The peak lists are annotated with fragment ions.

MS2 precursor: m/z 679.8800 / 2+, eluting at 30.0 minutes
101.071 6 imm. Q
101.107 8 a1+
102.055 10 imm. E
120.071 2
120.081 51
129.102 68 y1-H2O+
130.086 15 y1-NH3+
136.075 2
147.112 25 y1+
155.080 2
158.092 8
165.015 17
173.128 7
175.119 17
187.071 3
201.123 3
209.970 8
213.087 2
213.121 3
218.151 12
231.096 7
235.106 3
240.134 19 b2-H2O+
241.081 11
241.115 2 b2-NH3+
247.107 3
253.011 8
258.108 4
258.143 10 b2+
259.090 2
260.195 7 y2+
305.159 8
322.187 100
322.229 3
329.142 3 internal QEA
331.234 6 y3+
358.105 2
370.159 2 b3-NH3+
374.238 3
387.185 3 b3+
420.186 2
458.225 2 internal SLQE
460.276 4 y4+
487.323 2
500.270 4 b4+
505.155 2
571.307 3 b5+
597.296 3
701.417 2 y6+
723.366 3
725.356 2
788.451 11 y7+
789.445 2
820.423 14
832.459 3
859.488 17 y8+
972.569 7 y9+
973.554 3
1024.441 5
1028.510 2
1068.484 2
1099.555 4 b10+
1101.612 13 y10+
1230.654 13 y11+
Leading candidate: KEEIASLQEALK (secure, 99%)
PTMs: none | Chemical formula: C59H103N15O21 | Precursor error: +0.1 ppm | Share of listed intensity explained: 44% | Bond coverage: 10 of 11

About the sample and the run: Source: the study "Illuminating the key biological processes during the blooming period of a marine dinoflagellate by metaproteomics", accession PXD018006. The sample was obtained from Prorocentrum donghaiense. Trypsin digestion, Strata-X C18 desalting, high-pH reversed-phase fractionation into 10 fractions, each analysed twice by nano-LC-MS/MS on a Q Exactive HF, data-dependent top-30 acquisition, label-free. Recorded for this sample: material: cells (field phytoplankton); setting: coastal sea, dinoflagellate bloom area; extract: tryptic peptides, high-pH reversed-phase fraction. Digested with trypsin. Fragmentation: HCD; instrument: Q Exactive HF.